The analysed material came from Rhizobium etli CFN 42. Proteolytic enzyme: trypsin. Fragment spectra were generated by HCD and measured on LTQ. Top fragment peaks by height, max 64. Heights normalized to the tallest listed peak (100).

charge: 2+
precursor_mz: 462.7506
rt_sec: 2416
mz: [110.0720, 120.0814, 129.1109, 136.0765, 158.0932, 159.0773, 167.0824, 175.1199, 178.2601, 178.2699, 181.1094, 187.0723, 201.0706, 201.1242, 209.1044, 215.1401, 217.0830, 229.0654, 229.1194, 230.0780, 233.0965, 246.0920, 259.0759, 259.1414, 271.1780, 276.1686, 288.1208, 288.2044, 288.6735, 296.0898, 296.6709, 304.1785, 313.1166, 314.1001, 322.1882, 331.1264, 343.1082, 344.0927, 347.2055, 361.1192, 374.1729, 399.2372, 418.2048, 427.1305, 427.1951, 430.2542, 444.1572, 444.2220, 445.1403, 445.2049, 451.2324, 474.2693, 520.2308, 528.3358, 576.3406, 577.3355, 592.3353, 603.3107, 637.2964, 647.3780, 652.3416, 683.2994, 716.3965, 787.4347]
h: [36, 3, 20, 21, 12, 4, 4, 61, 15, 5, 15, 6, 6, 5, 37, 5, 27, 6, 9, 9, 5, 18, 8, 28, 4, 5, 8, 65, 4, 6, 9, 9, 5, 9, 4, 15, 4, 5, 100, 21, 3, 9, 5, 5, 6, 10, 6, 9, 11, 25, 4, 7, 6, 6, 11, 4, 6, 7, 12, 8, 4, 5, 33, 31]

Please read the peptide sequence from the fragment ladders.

From precursor m/z 462.7506 and charge 2+, the neutral mass comes to 923.487 Da.

Take water plus a proton (19.018) as the start and read the y series from the C-terminus:
y1 175.1199: +156.1021 = R
y2 288.2044: +113.0845 = L/I
y(n) 474.2693: +186.0649 = tentatively W, or A + D, or E + G, order unknown
y(n) 603.3107: +129.0414 = E
y(n) 716.3965: +113.0858 = L/I
y(n) 787.4347: +71.0382 = A
Interval from the last y ion to the full peptide (MH+): 137.06 = H

For the b series, read from the N-terminus and start from a proton (1.007):
b2 209.1044: +208.0971 = tentatively A + H, order unknown
b3 322.1882: +113.0838 = L/I
b4 451.2324: +129.0442 = E
b(n) 637.2964: +186.0640 = tentatively W, or A + D, or E + G, order unknown
Last b ion to MH+ minus water: 269.19 = tentatively L/I + R, order unknown

The steps fix HALE[186.0640 Da]LR, where a mass stands for residues that they leave open. Any L could be I.

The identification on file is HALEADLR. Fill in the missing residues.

AD weighs 186.064, for the gap of 186.0640.
Its calculated mass is 923.482 Da, and the precursor gives 923.487.

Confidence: confident
Fragment matches: [(175.1199, "y1"), (288.2044, "y2"), (474.2693, "y4"), (603.3107, "y5"), (716.3965, "y6"), (787.4347, "y7"), (209.1044, "b2"), (322.1882, "b3"), (451.2324, "b4"), (637.2964, "b6"), (158.0932, "y1-NH3"), (271.1780, "y2-NH3"), (304.1785, "b3-H2O"), (181.1094, "a2"), (110.0720, "imm(H)")]